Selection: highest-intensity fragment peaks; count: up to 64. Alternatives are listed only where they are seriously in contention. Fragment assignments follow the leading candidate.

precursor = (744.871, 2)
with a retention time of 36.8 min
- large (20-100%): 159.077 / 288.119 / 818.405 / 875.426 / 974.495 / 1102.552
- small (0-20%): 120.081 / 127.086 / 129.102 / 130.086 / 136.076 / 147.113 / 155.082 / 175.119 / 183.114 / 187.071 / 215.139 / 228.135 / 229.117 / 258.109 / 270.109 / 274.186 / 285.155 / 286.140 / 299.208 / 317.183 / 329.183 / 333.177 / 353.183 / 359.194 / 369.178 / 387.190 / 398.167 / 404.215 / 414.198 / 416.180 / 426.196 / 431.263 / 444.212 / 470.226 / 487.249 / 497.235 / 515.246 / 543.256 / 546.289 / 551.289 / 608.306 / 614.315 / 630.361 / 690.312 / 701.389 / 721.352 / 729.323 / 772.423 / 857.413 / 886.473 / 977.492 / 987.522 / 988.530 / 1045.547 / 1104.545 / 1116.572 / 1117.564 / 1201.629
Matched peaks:
m/z 875.426: y6
m/z 974.495: y7
m/z 515.246: b4
m/z 497.235: b4-H2O
m/z 543.256: int. RQEE
m/z 129.102: y1-H2O
m/z 147.113: y1
m/z 487.249: a4
m/z 387.190: y3-H2O
m/z 614.315: b5
m/z 258.109: b2
m/z 130.086: y1-NH3
First choice: QEEKVWRQEEK
Chance of being right: 85%
Alternatives: none found
Molecular formula: C64H101N19O22; Calculated mass: 1487.7369 Da; Intensity explained: 33%; Bond coverage: 4 of 10; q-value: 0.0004; Order not fixed by the main ion series: Q1-E2, E3-K4, W6-E10

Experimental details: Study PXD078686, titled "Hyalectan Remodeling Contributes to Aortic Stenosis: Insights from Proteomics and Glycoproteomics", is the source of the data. Source species: Homo sapiens. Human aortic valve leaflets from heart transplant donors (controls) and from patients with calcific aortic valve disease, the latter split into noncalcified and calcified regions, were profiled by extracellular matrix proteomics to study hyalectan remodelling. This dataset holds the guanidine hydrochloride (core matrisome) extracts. Experimental condition: material: aortic valve leaflet; extract: 4 M guanidine hydrochloride extract (core matrisome), deglycosylated. The protease used was trypsin. How were the spectra acquired? On Q Exactive HF, using HCD.